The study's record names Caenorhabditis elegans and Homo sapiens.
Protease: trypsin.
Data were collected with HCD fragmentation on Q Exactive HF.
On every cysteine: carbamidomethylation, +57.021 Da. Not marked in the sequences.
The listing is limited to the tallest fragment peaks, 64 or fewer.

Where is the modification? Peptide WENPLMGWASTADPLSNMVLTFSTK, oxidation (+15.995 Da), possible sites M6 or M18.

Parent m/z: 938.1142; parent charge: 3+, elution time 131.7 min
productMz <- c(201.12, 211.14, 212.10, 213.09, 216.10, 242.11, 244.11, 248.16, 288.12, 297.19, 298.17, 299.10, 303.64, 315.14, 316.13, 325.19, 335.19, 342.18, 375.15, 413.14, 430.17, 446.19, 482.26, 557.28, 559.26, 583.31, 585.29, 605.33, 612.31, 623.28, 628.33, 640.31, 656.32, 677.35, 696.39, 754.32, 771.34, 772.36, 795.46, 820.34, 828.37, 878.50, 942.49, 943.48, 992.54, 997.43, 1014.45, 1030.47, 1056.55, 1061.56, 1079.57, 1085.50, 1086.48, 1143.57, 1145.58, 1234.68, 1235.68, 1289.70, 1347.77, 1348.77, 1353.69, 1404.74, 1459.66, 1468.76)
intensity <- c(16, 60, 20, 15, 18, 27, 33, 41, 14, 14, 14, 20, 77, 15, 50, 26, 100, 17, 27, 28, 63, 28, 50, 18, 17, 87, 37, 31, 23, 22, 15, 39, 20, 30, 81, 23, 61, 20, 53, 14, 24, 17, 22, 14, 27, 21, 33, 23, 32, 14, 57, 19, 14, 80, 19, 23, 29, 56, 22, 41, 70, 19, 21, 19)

Judged by b6 at 771.34, b8 at 1014.45 and y12 at 1353.69, the fit is to M18 and not to M6. It sits on M18: WENPLMGWASTADPLSNM(+15.99)VLTFSTK.

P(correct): 99%
Peak assignments: [(201.12, "int LS"), (211.14, "int PL"), (212.10, "int NP"), (213.09, "int DP"), (244.11, "int GW"), (248.16, "y2"), (298.17, "int PLS"), (315.14, "int GWA"), (316.13, "b2"), (325.19, "int NPL"), (335.19, "y3"), (342.18, "int PLM"), (375.15, "int MGW"), (413.14, "b3-NH3"), (430.17, "b3"), (446.19, "int MGWA"), (482.26, "y4"), (559.26, "int PLSNM(+15.99)"), (583.31, "y5"), (585.29, "int PLMGW"), (612.31, "a5"), (623.28, "b5-NH3"), (640.31, "b5"), (656.32, "int PLMGWA"), (677.35, "y12++"), (696.39, "y6"), (754.32, "b6-NH3"), (771.34, "b6"), (795.46, "y7"), (828.37, "b7"), (878.50, "y8-CH4SO"), (942.49, "y8"), (992.54, "y9-CH4SO"), (997.43, "b8-NH3"), (1014.45, "b8"), (1056.55, "y9"), (1079.57, "y10-CH4SO"), (1085.50, "b9"), (1143.57, "y10"), (1289.70, "y12-CH4SO"), (1353.69, "y12"), (1404.74, "y13-CH4SO")]